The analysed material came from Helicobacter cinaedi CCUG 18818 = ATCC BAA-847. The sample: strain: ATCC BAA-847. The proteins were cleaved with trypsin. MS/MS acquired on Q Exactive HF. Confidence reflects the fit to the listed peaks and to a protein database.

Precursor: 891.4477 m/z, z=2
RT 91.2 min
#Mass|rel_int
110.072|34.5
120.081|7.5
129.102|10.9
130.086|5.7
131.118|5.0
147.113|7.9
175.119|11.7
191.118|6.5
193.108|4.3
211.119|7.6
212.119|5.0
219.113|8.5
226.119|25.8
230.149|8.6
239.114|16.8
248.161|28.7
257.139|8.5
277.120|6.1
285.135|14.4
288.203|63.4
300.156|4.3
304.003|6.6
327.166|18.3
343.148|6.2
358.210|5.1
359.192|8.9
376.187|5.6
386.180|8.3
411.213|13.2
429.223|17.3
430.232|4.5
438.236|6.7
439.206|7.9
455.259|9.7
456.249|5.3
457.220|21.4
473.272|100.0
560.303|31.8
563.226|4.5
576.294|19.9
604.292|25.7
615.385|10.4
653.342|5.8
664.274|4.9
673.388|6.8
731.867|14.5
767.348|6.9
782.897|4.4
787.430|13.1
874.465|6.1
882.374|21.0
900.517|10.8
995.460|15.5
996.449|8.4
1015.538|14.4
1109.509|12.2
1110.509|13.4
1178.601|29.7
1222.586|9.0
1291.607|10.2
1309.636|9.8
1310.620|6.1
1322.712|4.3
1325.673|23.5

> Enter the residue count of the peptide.
15 amino acid residues.

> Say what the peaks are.
y1+ +K (147.113), y2+ +T (248.161), y4+ +PQ (473.272), y5+ +S (560.303), y6+ +L (673.388), y7+ +N (787.430), y8+ +I (900.517), y9+ +D (1015.538), y10+ +Y (1178.601), y11+ +F (1325.673), y12++ +H (731.867), b2+ +FA (219.113), b4+ +TH (457.220), b5+ +F (604.292), b6+ +Y (767.348), b7+ +D (882.374), b8+ +I (995.460), b9+ +N (1109.509), b10+ +L (1222.586), b11+ +S (1309.636), y1-H2O+ (129.102), y1-NH3+ (130.086), y2-H2O+ (230.149), y3-H2O+ (358.210), y3-NH3+ (359.192), y4-H2O+ (455.259), y4-NH3+ (456.249), b4-H2O+ (439.206), b11-H2O+ (1291.607), a2+ (191.118), a4+ (429.223), a5+ (576.294), int TH-CO (211.119), int PQ (226.119), int TH (239.114), int HF-CO (257.139), int HF (285.135), int PQT (327.166), int THF (386.180), int HFYD (563.226), imm(H) (110.072), imm(F) (120.081), b9+ 13C (1110.509)

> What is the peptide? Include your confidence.
FATHFYDINLSPQTK - almost certain